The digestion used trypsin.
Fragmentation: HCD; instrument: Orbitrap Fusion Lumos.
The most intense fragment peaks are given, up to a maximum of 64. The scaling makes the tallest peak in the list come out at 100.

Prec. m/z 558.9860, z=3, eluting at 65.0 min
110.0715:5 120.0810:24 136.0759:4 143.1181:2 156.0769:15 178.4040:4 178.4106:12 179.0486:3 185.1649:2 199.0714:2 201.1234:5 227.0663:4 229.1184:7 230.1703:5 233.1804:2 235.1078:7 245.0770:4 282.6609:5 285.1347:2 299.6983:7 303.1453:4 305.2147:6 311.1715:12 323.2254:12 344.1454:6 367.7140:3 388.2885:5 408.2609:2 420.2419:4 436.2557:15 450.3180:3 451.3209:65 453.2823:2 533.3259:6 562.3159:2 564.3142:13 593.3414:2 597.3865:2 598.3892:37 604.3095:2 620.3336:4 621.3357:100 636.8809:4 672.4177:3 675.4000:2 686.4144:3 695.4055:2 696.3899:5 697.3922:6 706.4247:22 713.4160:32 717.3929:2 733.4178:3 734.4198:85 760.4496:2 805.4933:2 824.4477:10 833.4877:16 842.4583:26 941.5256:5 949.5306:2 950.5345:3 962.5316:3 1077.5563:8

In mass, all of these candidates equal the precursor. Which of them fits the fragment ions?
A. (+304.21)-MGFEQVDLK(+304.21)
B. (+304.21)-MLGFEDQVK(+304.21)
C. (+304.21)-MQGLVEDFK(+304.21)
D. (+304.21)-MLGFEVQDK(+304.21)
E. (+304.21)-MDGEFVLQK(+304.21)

Answer C: (+304.21)-MQGLVEDFK(+304.21).

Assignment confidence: 99%
Interpreted peaks:
120.08	immonium F
201.12	internal VE-CO
227.07	internal ED-H2O
229.12	internal VE
245.08	internal ED
299.70	y2(2+)
305.21	cleaved tag
344.15	internal VED
408.26	a1
436.26	b1
451.32	y1
564.31	b2
593.34	a3
598.39	y2
604.31	b3-NH3
621.34	b3
695.41	y3-H2O
696.39	y3-NH3
706.42	a4
713.42	y3
717.39	b4-NH3
734.42	b4
805.49	a5
824.45	y4-H2O
833.49	b5
842.46	y4
941.53	y5
962.53	b6
1077.56	b7